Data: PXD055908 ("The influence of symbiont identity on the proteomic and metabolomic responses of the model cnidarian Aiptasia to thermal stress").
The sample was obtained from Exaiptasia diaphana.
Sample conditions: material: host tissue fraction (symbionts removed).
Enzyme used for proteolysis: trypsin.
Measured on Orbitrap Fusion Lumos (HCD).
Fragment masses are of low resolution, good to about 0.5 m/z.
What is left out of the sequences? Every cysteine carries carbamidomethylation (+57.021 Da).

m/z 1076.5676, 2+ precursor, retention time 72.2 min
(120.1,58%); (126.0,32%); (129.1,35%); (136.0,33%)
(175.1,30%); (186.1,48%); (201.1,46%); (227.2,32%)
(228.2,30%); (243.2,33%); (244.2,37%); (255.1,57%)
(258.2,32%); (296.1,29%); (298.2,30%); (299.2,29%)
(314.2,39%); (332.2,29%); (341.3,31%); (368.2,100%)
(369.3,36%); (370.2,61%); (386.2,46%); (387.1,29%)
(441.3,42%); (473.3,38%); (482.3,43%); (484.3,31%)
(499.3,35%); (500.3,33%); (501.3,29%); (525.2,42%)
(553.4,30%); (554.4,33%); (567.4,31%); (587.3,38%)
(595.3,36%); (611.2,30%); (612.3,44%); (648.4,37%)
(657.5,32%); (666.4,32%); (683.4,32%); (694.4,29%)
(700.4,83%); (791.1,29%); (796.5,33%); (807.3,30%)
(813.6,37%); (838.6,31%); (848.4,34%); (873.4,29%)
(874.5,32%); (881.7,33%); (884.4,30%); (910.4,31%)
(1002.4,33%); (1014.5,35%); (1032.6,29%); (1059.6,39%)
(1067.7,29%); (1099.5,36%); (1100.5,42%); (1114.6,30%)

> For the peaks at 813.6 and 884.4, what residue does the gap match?
Difference 70.8, in line with alanine (A) (residue mass 71.0).

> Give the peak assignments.
473.3 (y(3) +YYK); 587.3 (y(4) +N); 700.4 (y(5) +L); 813.6 (y(6) +I); 884.4 (y(7) +A); 186.1 (b(2) +NA); 386.2 (b(4) +SL); 499.3 (b(5) +L); 612.3 (b(6) +L); 683.4 (b(7) +A); 796.5 (b(8) +L); 129.1 (y(1)-H2O); 255.1 (b(3)-H2O); 482.3 (b(5)-NH3); 595.3 (b(6)-NH3); 666.4 (b(7)-NH3); 1067.7 (precursor-H2O++); 136.0 (imm Y)

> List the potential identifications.
NASLLLALNENDAILNYYK (confidence 0.99)

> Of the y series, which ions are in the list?
y3, y4, y5, y6 and y7.

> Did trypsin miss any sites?
None present.

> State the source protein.
ELKS/Rab6-interacting/CAST family member 1-like (A0A913XI59), residues 706 to 724.